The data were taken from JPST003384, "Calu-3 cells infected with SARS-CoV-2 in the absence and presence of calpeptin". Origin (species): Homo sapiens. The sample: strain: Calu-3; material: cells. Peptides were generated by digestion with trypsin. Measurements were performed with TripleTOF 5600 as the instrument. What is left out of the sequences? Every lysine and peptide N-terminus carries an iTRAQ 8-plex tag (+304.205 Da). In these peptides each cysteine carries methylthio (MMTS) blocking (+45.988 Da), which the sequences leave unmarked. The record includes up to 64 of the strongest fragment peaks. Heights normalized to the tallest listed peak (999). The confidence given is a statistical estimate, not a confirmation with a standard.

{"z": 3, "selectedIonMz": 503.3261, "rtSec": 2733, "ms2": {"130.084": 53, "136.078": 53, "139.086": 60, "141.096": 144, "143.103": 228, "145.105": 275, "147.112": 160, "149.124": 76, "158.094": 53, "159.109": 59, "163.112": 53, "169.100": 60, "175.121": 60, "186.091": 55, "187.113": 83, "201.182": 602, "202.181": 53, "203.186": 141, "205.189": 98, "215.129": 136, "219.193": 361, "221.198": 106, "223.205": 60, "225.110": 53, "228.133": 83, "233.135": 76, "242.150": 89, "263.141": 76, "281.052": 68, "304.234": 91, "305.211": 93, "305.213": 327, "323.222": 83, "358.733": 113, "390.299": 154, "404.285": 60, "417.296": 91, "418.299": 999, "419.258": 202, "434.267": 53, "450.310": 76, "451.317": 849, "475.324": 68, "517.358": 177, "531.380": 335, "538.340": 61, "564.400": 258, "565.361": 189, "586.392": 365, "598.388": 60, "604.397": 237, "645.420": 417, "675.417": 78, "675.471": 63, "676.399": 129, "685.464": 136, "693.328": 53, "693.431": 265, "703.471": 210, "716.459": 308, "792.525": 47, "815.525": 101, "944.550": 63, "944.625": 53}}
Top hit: LINAVELK (confidence 99%)
PTMs: only the fixed ones | Precursor error: -2.0 ppm | Bonds covered: 7 of 7 | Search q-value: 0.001 | Protein's organism: Homo sapiens | Neutral mass: 1506.956 Da | Residues whose order the peaks leave open: none
Labelled peaks: 305.213 = tag ion, 390.299 = a1, 418.299 = b1, 451.317 = y1, 531.380 = b2, 564.400 = y2, 645.420 = b3, 716.459 = b4, 815.525 = b5